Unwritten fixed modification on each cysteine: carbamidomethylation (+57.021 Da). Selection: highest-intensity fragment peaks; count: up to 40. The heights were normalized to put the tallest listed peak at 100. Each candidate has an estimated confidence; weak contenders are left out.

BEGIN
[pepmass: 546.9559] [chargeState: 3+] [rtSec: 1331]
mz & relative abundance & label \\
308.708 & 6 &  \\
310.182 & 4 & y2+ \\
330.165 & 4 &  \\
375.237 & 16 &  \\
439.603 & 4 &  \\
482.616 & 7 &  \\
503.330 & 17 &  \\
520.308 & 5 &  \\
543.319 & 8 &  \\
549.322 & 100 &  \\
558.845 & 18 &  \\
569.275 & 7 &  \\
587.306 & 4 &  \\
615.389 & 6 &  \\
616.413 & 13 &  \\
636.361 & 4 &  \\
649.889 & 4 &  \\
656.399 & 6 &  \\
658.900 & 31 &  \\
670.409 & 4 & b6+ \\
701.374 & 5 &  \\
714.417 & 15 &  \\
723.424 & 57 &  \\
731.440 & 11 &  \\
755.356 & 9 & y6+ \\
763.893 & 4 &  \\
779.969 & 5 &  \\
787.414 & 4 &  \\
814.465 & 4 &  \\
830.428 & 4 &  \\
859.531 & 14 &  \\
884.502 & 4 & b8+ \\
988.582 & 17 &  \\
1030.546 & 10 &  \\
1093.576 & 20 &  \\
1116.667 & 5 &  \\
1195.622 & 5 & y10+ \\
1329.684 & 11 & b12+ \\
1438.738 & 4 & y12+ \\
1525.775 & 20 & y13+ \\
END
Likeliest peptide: ISDKIIVDSKDDYK, 90%
Mods: none
Chemical formula: C72H119N17O26
Monoisotopic mass: 1637.8512 Da
Precursor error: -3.3 ppm
Share of listed intensity explained: 12%
Cleavages seen: 6 of 13
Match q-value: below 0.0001
Residues the ladder does not order: D3-K4, V7-D8, S9-D12, Y13-K14

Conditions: The sample was taken from Flavobacterium johnsoniae. Digestion: trypsin. Instrument for these spectra: timsTOF Pro.